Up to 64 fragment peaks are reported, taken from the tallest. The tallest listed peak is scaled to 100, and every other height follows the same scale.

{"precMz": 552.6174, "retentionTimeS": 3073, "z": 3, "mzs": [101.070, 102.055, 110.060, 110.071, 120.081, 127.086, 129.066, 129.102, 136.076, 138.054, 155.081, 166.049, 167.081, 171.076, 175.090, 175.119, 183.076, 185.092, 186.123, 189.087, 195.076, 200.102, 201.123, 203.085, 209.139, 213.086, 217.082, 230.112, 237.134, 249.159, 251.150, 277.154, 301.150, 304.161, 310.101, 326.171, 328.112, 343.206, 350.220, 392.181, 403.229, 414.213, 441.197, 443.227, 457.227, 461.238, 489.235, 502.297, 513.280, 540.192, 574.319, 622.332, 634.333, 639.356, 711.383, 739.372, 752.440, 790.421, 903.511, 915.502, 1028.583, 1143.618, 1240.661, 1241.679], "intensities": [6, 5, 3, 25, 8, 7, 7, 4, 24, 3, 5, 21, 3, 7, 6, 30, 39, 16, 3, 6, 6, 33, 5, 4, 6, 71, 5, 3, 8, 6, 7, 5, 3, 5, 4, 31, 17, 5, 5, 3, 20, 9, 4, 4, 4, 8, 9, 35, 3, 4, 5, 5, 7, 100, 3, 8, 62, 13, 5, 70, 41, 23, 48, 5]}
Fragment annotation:
639.356	y5
213.086	internal DP
915.502	y7
752.440	y6
1240.661	y10
1028.583	y8
183.076	b2-NH3
502.297	y4
200.102	b2
326.171	internal PDL
175.119	y1
110.071	Imm-H
136.076	Imm-Y
1143.618	y9
403.229	y3
328.112	internal DPD
185.092	internal DP-CO
489.235	internal PDLY
414.213	internal YLH
739.372	internal PDLYLH
237.134	internal HV
251.150	internal LH
249.159	internal LY-CO
209.139	internal HV-CO
101.070	Imm-Q
189.087	internal TD-CO
622.332	y5-NH3
350.220	internal LHV
304.161	y2
217.082	internal TD
277.154	internal LY
102.055	Imm-E
441.197	internal DPDL
230.112	internal QT
513.280	internal YLHV
301.150	b3
392.181	internal DLY
Putative peptide: AQTDPDLYLHVVER, very high, 99%
Modifications: none | Formula: C73H114N20O24 | Theoretical neutral mass: 1654.8315 Da | Mass error: -0.7 ppm | Intensity explained: 83% | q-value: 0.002 | Source protein: 4-hydroxybutyryl-CoA dehydratase/vinylacetyl-CoA-Delta-isomerase (HMPREF9195_01869, A0AA87NQI7) | Neutral mass: 1654.830 Da | Specificity: one end was not made by the enzyme | Order not shown by the fragments: A1-Q2

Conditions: Sample conditions: material: cell pellet. The protease used was trypsin. Acquisition was done on Q Exactive.